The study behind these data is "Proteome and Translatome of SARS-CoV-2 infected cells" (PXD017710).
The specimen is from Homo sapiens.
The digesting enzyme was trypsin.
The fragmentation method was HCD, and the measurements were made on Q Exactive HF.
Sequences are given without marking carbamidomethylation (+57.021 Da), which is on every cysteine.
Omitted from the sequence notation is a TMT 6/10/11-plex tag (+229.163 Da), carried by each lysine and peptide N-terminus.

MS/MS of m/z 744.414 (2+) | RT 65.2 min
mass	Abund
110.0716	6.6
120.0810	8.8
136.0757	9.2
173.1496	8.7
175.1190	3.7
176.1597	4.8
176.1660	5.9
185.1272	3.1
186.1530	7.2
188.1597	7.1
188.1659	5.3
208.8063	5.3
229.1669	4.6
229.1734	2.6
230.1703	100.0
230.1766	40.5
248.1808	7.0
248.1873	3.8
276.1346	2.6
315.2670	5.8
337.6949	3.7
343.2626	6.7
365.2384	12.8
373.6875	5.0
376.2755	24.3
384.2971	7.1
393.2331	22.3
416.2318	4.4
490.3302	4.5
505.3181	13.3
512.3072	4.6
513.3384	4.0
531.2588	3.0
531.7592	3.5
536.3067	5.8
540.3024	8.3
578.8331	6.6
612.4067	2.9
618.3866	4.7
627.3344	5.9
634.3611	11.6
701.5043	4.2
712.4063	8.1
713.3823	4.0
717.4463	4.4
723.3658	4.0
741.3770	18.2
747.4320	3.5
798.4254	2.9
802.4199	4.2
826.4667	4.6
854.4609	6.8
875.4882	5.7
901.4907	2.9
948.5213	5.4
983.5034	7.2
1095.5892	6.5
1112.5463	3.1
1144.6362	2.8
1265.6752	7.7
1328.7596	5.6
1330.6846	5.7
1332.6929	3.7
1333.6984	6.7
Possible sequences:
  YFSNIEEK - 99%
Chemical formula: C63[13C]8H108N12[15N]2O20 | Bonds covered: 7 of 7 | Source protein: Iron-sulfur cluster co-chaperone protein HscB (HSCB, Q8IWL3) | Position in protein: 220-227 | Neutral mass: 1486.813 Da
Peak annotations:
m/z 120.0810: imm(F)
m/z 136.0757: imm(Y)
m/z 230.1703: tag ion
m/z 365.2384: a(1)
m/z 376.2755: y(1)
m/z 393.2331: b(1)
m/z 505.3181: y(2)
m/z 512.3072: a(2)
m/z 540.3024: b(2)
m/z 627.3344: b(3)
m/z 634.3611: y(3)
m/z 713.3823: a(4)
m/z 723.3658: b(4)-H2O
m/z 741.3770: b(4)
m/z 826.4667: a(5)
m/z 854.4609: b(5)
m/z 948.5213: y(6)
m/z 983.5034: b(6)
m/z 1095.5892: y(7)
m/z 1112.5463: b(7)